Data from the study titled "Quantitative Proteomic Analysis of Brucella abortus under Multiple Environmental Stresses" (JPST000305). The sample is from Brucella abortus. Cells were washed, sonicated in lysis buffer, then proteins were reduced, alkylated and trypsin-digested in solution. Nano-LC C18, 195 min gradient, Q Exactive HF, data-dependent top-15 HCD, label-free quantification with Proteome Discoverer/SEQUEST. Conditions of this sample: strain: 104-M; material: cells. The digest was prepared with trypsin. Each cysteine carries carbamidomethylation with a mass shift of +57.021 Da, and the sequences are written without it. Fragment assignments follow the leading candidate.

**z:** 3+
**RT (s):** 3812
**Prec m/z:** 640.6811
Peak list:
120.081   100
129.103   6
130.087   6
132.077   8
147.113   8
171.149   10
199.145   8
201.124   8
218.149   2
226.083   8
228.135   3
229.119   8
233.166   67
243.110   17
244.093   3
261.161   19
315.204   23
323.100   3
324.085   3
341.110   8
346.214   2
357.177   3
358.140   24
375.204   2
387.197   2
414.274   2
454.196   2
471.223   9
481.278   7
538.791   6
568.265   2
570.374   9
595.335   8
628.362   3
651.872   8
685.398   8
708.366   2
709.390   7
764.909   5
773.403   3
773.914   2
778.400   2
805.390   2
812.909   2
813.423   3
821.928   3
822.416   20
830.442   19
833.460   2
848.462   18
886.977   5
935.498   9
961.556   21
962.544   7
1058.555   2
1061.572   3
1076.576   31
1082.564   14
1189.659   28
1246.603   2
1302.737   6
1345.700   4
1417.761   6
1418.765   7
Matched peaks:
ion	m/z
F immonium	120.081
y1-H2O	129.103
y1-NH3	130.087
y1	147.113
y2-NH3	201.124
y2	218.149
internal LN	228.135
internal DI	229.119
a2	233.166
internal NQ	243.110
internal QD	244.093
b2	261.161
y3	315.204
internal QDI	357.177
b3	375.204
y4	414.274
internal LNQD	471.223
y8(2+)	481.278
y9(2+)	538.791
y5	570.374
y10(2+)	595.335
y11(2+)	651.872
y6	685.398
y12(2+)	709.390
y13-NH3(2+)	764.909
y14-NH3(2+)	821.928
y14(2+)	830.442
y7	848.462
y15(2+)	886.977
y8	961.556
y9-H2O	1058.555
y9	1076.576
y10	1189.659
y11	1302.737
y12	1417.761
y12 13C	1418.765
Suggested sequence: FLNQDIIDLYDRVPAK
Reliability: secure
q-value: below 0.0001
Source protein: L,D-TPase catalytic domain-containing protein (BruAb1_0586, Q57EH0)
Position in protein: 217-232
Species: Brucella abortus
Observed mass: 1919.021 Da
Residues the ladder does not order: none
Another precursor seems to contribute: VVFINTGFLDR (2+), giving b2 199.145, b3 346.214, y6 708.366, y7 822.416, y8 935.498, y9 1082.564